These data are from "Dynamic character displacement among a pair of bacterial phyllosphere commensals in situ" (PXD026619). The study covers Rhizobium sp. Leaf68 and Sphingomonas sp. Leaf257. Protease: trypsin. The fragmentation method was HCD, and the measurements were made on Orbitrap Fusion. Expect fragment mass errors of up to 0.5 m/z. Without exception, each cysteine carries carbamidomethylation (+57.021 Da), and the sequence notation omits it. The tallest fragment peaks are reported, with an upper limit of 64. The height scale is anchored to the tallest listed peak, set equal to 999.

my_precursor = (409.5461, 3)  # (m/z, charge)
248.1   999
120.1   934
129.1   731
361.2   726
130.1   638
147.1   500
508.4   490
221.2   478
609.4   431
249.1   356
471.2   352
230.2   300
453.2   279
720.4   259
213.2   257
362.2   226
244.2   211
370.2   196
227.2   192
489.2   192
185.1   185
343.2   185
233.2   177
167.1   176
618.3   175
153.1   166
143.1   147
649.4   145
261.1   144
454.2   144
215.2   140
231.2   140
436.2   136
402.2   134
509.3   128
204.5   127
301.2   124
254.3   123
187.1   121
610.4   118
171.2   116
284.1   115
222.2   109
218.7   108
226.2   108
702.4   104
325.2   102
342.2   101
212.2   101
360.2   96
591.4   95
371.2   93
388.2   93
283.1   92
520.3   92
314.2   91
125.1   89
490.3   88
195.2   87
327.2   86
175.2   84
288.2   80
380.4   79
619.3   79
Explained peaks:
ion	m/z
y1+	147.1
y2+	248.1
y3+	361.2
y4+	508.4
y5+	609.4
b2+	244.2
b3+	301.2
b4+	388.2
b5+	489.2
b6+	618.3
y1-H2O+	129.1
y2-H2O+	230.2
b2-H2O+	226.2
b3-H2O+	283.1
b3-NH3+	284.1
b5-H2O+	471.2
b7++ or a4+	360.2
b4-H2O+ or y6++	370.2
F immonium	120.1
y3+ 13C	362.2
y4+ 13C	509.3
y5+ 13C	610.4
b6+ 13C	619.3
Peptide: KDGSTETFLTK
How sure: 99%
Modified residues: none | Elemental formula: C53H87N13O20 | Mass error: -2.1 ppm | Cleavages seen: 9 of 10